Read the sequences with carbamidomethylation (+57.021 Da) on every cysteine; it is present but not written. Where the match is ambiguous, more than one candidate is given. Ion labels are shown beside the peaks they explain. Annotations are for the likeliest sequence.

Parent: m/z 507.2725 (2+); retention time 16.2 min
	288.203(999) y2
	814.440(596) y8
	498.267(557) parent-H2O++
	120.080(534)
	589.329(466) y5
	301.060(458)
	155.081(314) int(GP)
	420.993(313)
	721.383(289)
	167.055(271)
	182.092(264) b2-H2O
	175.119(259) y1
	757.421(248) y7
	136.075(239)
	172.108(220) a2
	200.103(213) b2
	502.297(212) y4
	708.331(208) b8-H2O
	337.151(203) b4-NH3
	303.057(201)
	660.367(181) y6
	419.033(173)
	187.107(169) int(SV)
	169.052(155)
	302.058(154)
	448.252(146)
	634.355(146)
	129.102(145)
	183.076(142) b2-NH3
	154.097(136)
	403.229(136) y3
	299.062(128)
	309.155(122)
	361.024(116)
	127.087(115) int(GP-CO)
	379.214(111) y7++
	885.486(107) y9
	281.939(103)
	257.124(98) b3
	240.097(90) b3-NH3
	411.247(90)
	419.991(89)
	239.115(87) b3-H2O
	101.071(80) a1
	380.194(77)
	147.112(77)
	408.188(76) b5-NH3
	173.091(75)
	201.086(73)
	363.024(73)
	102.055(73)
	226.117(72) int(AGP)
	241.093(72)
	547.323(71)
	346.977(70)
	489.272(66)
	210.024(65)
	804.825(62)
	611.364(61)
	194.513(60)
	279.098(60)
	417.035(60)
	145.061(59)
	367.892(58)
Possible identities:
1. QAGPASVDLR, 99%
PTMs: none; Chemical formula: C42H72N14O15; Precursor mass error: +0.3 ppm; Backbone bonds with an ion: 9 of 9; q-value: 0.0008

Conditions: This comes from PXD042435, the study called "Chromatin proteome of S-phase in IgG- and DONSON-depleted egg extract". Derived from Xenopus laevis. Sample details: material: egg extract replicating chromatin; fraction: band 08. Proteins were digested with trypsin. The measurements were made on Orbitrap Fusion Lumos.